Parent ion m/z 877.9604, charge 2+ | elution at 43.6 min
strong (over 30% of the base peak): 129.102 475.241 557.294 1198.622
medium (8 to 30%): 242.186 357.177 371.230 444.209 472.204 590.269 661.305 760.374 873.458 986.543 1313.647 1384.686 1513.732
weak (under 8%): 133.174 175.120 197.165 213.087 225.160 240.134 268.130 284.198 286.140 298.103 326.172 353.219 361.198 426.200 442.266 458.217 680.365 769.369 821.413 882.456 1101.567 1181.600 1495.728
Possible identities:
1) LKEADPDIIVAN[+0.9840]NWR | 99%
Modifications: deamidation on N12; Formula: C78H123N21O25; Calculated monoisotopic mass: 1753.8999 Da; Error: +3.6 ppm; Organism: Streptomyces peucetius; Measured neutral mass: 1753.906 Da; Order not shown by the fragments: none
Peak identities: y_1 at 175.12; int. DP at 213.09; b_2-NH3 at 225.16; b_2 at 242.19; int. IVA at 284.20; int. VAN[+0.9840] at 286.14; int. PDI at 326.17; b_3-H2O at 353.22; y_2 at 361.20; b_3 at 371.23; b_4 at 442.27; int. KEAD at 444.21; y_3-NH3 at 458.22; y_3 at 475.24; b_5 at 557.29; y_4 at 590.27; y_5 at 661.31; y_6 at 760.37; b_7 at 769.37; y_14²⁺ at 821.41; y_7 at 873.46; b_8 at 882.46; y_8 at 986.54; y_9 at 1101.57; y_10-NH3 at 1181.60; y_10 at 1198.62; y_11 at 1313.65; y_12 at 1384.69; y_13-H2O at 1495.73; y_13 at 1513.73

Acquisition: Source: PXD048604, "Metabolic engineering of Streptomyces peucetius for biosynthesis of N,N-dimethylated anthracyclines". organism=Streptomyces peucetius subsp. caesius. Proteolytic enzyme: trypsin. Spectra were acquired by HCD fragmentation; the instrument was Q Exactive HF.